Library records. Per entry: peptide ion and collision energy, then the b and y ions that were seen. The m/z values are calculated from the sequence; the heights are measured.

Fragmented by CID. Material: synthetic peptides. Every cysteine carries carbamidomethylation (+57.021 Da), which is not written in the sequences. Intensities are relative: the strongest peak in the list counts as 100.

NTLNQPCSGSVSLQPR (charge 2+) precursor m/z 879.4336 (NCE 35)
272.172 15 "y2"
329.182 5 "b3"
400.230 22 "y3"
422.238 1 "y8++"
443.225 6 "b4"
513.314 9 "y4"
545.769 5 "y10++"
571.283 28 "b5"
594.296 4 "y11++"
600.346 46 "y5"
658.325 7 "y12++"
668.336 1 "b6"
699.415 13 "y6"
715.346 16 "y13++"
771.888 12 "y14++"
786.447 9 "y7"
822.412 8 "y15++"
828.367 2 "b7"
843.468 15 "y8"
915.399 3 "b8"
930.500 6 "y9"
972.420 1 "b9"
1059.452 3 "b10"
1090.531 4 "y10"
1158.521 10 "b11"
1187.584 100 "y11"
1245.553 3 "b12"
1315.642 14 "y12"
1358.637 9 "b13"
1429.685 10 "y13"
1486.695 17 "b14"
1542.769 1 "y14"
1583.748 1 "b15"

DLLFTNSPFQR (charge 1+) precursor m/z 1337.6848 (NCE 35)
450.246 4 "y3"
489.271 4 "b4"
547.299 37 "y4"
590.318 4 "b5"
634.331 26 "y5"
704.361 2 "b6"
748.374 11 "y6"
791.393 11 "b7"
849.421 13 "y7"
888.446 1 "b8"
996.490 9 "y8"
1035.515 2 "b9"
1109.574 5 "y9"
1163.573 4 "b10"
1222.658 100 "y10"

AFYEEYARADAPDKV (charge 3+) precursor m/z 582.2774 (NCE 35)
219.113 8 "b2"
229.634 1 "y4++"
246.181 1 "y2"
265.153 1 "y5++"
358.185 1 "y7++"
361.208 1 "y3"
382.176 3 "b3"
436.235 4 "y8++"
458.261 5 "y4"
471.754 4 "y9++"
511.219 2 "b4"
515.735 6 "b8++"
529.298 4 "y5"
551.254 3 "b9++"
553.285 5 "y10++"
608.767 6 "b10++"
617.807 9 "y11++"
640.261 1 "b5"
644.286 10 "b11++"
644.325 10 "y6"
682.328 15 "y12++"
692.812 1 "b12++"
715.362 4 "y7"
750.326 1 "b13++"
763.860 100 "y13++"
803.325 1 "b6"
814.373 2 "b14++"
837.394 3 "y14++"
871.463 1 "y8"
874.362 1 "b7"
942.500 1 "y9"
1030.463 1 "b8"
1101.500 1 "b9"
1105.564 1 "y10"
1216.527 1 "b10"
1287.564 1 "b11"
1499.644 1 "b13"

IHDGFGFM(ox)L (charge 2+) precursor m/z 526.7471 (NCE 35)
212.103 1 "b4++"
251.150 3 "b2"
279.137 21 "y2"
314.148 1 "b6++"
366.177 2 "b3"
387.682 3 "b7++"
423.199 2 "b4"
426.206 6 "y3"
461.200 100 "b8++"
470.205 12 "y8++"
483.227 10 "y4"
570.267 14 "b5"
627.289 7 "b6"
630.296 2 "y5"
687.317 2 "y6"
774.357 41 "b7"
802.344 4 "y7"
921.392 19 "b8"
939.403 1 "y8"

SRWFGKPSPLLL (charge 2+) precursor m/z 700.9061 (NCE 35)
244.140 8 "b2"
245.186 6 "y2"
358.270 1 "y3"
381.706 1 "b6++"
384.255 2 "y7++"
430.220 11 "b3"
430.232 11 "b7++"
455.323 23 "y4"
473.748 2 "b8++"
522.275 4 "b9++"
542.355 3 "y5"
577.288 36 "b4"
578.817 22 "b10++"
579.340 8 "y10++"
634.310 29 "b5"
635.359 87 "b11++"
639.408 35 "y6"
657.390 10 "y11++"
762.405 100 "b6"
767.503 4 "y7"
824.524 8 "y8"
859.457 4 "b7"
946.489 13 "b8"
971.592 3 "y9"
1043.542 3 "b9"
1156.626 5 "b10"
1157.672 10 "y10"
1269.710 1 "b11"

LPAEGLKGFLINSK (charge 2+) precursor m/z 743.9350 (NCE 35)
211.144 1 "b2"
234.145 5 "y2"
282.181 2 "b3"
348.188 12 "y3"
355.216 2 "b7++"
411.224 7 "b4"
453.774 1 "y8++"
457.261 1 "b9++"
461.272 9 "y4"
468.245 9 "b5"
510.316 1 "y9++"
538.827 2 "y10++"
570.345 2 "b11++"
574.356 10 "y5"
581.329 14 "b6"
603.348 14 "y11++"
627.366 3 "b12++"
638.867 24 "y12++"
670.882 6 "b13++"
687.393 100 "y13++"
709.424 19 "b7"
721.424 16 "y6"
766.446 4 "b8"
778.446 47 "y7"
906.541 26 "y8"
913.514 10 "b9"
1019.625 6 "y9"
1026.598 17 "b10"
1076.646 28 "y10"
1139.682 28 "b11"
1205.689 11 "y11"
1253.725 10 "b12"
1276.726 14 "y12"
1340.757 5 "b13"
1373.779 1 "y13"

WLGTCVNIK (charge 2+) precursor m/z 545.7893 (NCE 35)
237.158 1 "y4++"
260.197 1 "y2"
300.171 23 "b2"
317.173 1 "y5++"
357.192 3 "b3"
367.697 1 "y6++"
374.240 4 "y3"
452.750 1 "y8++"
458.240 2 "b4"
473.308 2 "y4"
618.270 1 "b5"
633.339 5 "y5"
717.339 1 "b6"
734.387 4 "y6"
791.408 100 "y7"
831.382 1 "b7"
904.492 5 "y8"
944.466 2 "b8"

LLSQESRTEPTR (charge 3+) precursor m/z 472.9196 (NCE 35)
175.119 1 "y1"
187.113 1 "y3++"
227.175 10 "b2"
276.167 1 "y2"
302.158 1 "y5++"
314.207 1 "b3"
373.219 7 "y3"
380.209 1 "y6++"
407.725 1 "b7++"
423.725 6 "y7++"
442.266 1 "b4"
458.248 1 "b8++"
488.246 3 "y8++"
502.262 1 "y4"
522.770 5 "b9++"
552.276 4 "y9++"
571.296 1 "b10++"
571.309 1 "b5"
595.792 100 "y10++"
603.310 1 "y5"
621.820 1 "b11++"
652.334 7 "y11++"
658.341 1 "b6"
814.442 1 "b7"
915.489 1 "b8"
1044.532 1 "b9"

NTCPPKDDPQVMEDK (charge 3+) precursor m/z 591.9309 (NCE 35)
196.095 1 "y3++"
216.098 5 "b2"
262.140 7 "y2"
311.149 1 "y5++"
375.179 1 "y6++"
376.129 9 "b3"
391.182 3 "y3"
407.182 1 "b7++"
423.705 29 "y7++"
464.695 3 "b8++"
473.181 1 "b4"
481.218 1 "y8++"
513.221 3 "b9++"
522.223 10 "y4"
538.732 3 "y9++"
577.251 5 "b10++"
602.779 1 "y10++"
621.291 7 "y5"
626.785 3 "b11++"
651.306 4 "y11++"
692.305 3 "b12++"
699.832 100 "y12++"
749.350 4 "y6"
756.827 2 "b13++"
779.847 68 "y13++"
813.356 2 "b7"
814.340 2 "b14++"
830.371 2 "y14++"
846.403 17 "y7"
928.383 4 "b8"
961.430 1 "y8"
1025.436 1 "b9"
1076.456 1 "y9"
1252.563 1 "b11"

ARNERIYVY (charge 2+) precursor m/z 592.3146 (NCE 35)
182.081 11 "y1"
228.146 12 "b2"
236.119 2 "b4++"
281.150 18 "y2"
314.170 51 "b5++"
342.188 12 "b3"
357.203 8 "y5++"
370.712 14 "b6++"
421.724 13 "y6++"
444.213 30 "y3"
452.243 100 "b7++"
471.231 63 "b4"
501.778 80 "b8++"
556.796 14 "y8++"
557.297 14 "y4"
627.332 6 "b5"
713.398 58 "y5"
740.416 2 "b6"
842.441 15 "y6"
903.480 6 "b7"
956.484 47 "y7"
1002.548 1 "b8"
1112.585 1 "y8"

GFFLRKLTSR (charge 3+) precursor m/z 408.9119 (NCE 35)
175.119 2 "y1"
182.103 1 "y3++"
205.097 4 "b2"
238.645 1 "y4++"
262.151 1 "y2"
302.692 1 "y5++"
311.179 1 "b5++"
352.166 2 "b3"
363.199 8 "y3"
375.227 1 "b6++"
380.743 7 "y6++"
431.769 6 "b7++"
437.285 13 "y7++"
465.250 1 "b4"
476.283 4 "y4"
482.292 1 "b8++"
510.819 100 "y8++"
525.808 1 "b9++"
584.353 1 "y9++"
604.378 1 "y5"
621.351 1 "b5"
749.446 1 "b6"
760.479 1 "y6"
862.530 1 "b7"
963.577 1 "b8"

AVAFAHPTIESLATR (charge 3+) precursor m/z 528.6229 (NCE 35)
171.113 3 "b2"
175.119 1 "y1"
230.648 1 "y4++"
242.150 1 "b3"
274.164 1 "y5++"
276.167 1 "y2"
299.161 1 "b6++"
338.685 1 "y6++"
347.204 3 "y3"
389.218 1 "b4"
395.227 1 "y7++"
398.211 1 "b8++"
445.751 1 "y8++"
454.753 1 "b9++"
460.255 1 "b5"
460.288 1 "y4"
494.277 1 "y9++"
519.274 1 "b10++"
547.320 2 "y5"
562.790 1 "b11++"
562.807 1 "y10++"
597.314 1 "b6"
598.325 5 "y11++"
619.332 2 "b12++"
654.851 1 "b13++"
671.859 6 "y12++"
676.362 1 "y6"
694.367 1 "b7"
705.375 1 "b14++"
707.378 100 "y13++"
756.912 1 "y14++"
789.446 1 "y7"
795.415 1 "b8"
890.494 1 "y8"
908.499 1 "b9"
987.547 1 "y9"
1037.542 1 "b10"
1124.573 1 "b11"
1124.606 1 "y10"
1195.643 1 "y11"

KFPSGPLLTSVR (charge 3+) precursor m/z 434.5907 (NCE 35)
175.119 2 "y1"
181.113 1 "y3++"
187.115 1 "b3++"
230.631 1 "b4++"
231.637 10 "y4++"
259.142 1 "b5++"
274.187 9 "y2"
276.171 9 "b2"
288.179 18 "y5++"
307.668 31 "b6++"
361.219 29 "y3"
364.211 25 "b7++"
373.223 1 "b3"
393.248 6 "y7++"
420.753 77 "b8++"
421.758 50 "y8++"
460.255 1 "b4"
462.267 100 "y4"
465.274 1 "y9++"
471.276 21 "b9++"
513.801 4 "y10++"
514.792 9 "b10++"
517.277 13 "b5"
564.327 2 "b11++"
575.351 32 "y5"
587.335 3 "y11++"
614.330 2 "b6"
688.435 3 "y6"
727.414 21 "b7"
785.488 1 "y7"
840.498 6 "b8"
842.509 1 "y8"
941.545 1 "b9"